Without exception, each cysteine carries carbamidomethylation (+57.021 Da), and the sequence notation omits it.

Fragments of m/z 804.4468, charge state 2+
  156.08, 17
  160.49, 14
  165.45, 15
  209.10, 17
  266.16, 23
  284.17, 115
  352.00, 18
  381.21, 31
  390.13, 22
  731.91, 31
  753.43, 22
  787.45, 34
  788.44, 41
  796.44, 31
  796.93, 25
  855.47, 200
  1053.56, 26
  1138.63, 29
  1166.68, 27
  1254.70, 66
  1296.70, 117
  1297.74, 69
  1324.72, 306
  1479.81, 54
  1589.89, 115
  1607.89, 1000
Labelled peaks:
284.17,y2
753.43,y7
855.47,b9
1053.56,b11
1324.72,b14
266.16,y2-18
1607.89,p
Candidate peptides: {"RAAAEATALPTLSAHK": 0.90}
Modified residues: none
Calculated mass: 1606.8791 Da
Precursor error: -0.0 ppm
Explained intensity: 69%
Bond coverage: 3 of 15
From protein: Ribosome biogenesis protein NOP53 (LOC113499231, A0A7E5W4J8)
Protein positions: 371-386

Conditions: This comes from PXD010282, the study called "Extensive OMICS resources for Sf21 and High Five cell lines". The study's record names Spodoptera frugiperda and Trichoplusia ni. Conditions of this sample: strain: High Five; material: cells; extract: tryptic peptides, high pH reversed-phase prefractionated; method: MaxQuant Andromeda peak list, HCD FTMS. The protein sample was treated with trypsin for digestion. Charge deconvolution was applied to those fragments whose charge was readable.